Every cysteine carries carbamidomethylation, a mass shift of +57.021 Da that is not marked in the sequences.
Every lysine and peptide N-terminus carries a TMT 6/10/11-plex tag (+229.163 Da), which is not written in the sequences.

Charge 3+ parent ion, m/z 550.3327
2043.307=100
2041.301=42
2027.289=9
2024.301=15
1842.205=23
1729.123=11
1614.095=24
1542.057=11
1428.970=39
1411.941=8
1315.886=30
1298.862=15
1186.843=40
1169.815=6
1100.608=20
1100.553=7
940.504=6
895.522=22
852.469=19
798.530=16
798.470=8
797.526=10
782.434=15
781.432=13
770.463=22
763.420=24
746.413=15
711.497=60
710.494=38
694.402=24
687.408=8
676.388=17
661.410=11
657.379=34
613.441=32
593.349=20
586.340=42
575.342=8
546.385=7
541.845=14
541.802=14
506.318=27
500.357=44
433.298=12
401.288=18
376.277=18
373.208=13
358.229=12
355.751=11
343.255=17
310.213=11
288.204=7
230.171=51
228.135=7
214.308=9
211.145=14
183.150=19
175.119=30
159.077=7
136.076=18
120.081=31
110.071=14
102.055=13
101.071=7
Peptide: LYSTSASPLVLLR [99%]
Formula: C73[13C]4H130N17[15N]O21; Error: +0.0 ppm; Backbone bonds with an ion: 12 of 12; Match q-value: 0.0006; Source protein: Ubiquinone biosynthesis monooxygenase COQ6, mitochondrial (COQ6, Q9Y2Z9); Residues: 433-445; Observed mass: 1647.976 Da; Order taken from the database: none
What each peak is:
ion	m/z
y1 +R	175.119
y2 +L	288.204
y3 +L	401.288
y4 +V	500.357
y5 +L	613.441
y6 +P	710.494
y6^2+	355.751
y7 +S	797.526
b1 +L	343.255
b2 +Y	506.318
b3 +S	593.349
b4 +T	694.402
b5 +S	781.432
b6 +A	852.469
b3-H2O	575.342
b4-H2O	676.388
b5-H2O	763.420
int(PLV)	310.213
Y immonium	136.076
whole tag	230.171

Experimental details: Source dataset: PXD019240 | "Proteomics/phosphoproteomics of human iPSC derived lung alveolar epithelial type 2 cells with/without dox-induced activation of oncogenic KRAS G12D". The sample analysed here came from Homo sapiens. Recorded for this sample: strain: iPSC line with NKX2-1 GFP and SFTPC tdTomato reporters; material: iPSC-derived alveolar epithelial type 2 cells; genotype: doxycycline-inducible KRAS G12D in AAVS1; extract: whole proteome; tmt mix: doxycycline vs vehicle. Digest: trypsin. Run on Q Exactive HF-X. Note that fragments of known charge are reported as if singly charged.